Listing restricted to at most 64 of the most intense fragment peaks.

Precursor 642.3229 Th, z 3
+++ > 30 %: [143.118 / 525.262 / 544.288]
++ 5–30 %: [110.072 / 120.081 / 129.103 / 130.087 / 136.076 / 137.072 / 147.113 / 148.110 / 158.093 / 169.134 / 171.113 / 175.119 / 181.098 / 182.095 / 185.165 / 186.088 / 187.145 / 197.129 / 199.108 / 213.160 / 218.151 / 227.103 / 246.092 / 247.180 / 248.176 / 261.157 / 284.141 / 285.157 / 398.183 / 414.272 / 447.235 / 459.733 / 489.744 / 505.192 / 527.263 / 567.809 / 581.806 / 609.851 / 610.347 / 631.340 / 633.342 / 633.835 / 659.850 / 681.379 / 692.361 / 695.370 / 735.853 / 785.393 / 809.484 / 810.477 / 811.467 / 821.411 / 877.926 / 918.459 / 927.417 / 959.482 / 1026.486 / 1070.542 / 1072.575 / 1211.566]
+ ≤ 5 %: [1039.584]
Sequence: GINAVC(cam)THLGC(cam)VVPWNK [firm, 99%]
Mods: carbamidomethylation on C6 and carbamidomethylation on C11; Molecular formula: C84H133N25O23S2; Calculated mass: 1923.9448 Da; Mass error: +1.1 ppm; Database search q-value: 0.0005; Termini: one end was not made by the enzyme; Order not fixed by the main ion series: G1-I2, C6-H8, G10-V13
Marked peaks:
Imm-H	110.072
y1-H2O	129.103
y1-NH3	130.087
a2	143.118
y1	147.113
b2	171.113
y2	261.157
b3	285.157
internal-PWN	398.183
y3	447.235
y4-NH3	527.263
y4	544.288
y12(2+)	735.853
y13(2+)	785.393
y15(2+)	877.926
y8	959.482
y9	1072.575

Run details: Biological source: Arabidopsis thaliana. Conditions of this sample: strain: Col-0; genotype: wild type; treatment: 15N metabolic labelling. Proteins were proteolysed with trypsin. Peptides were fragmented with HCD and the spectra were recorded on Orbitrap Exploris 240.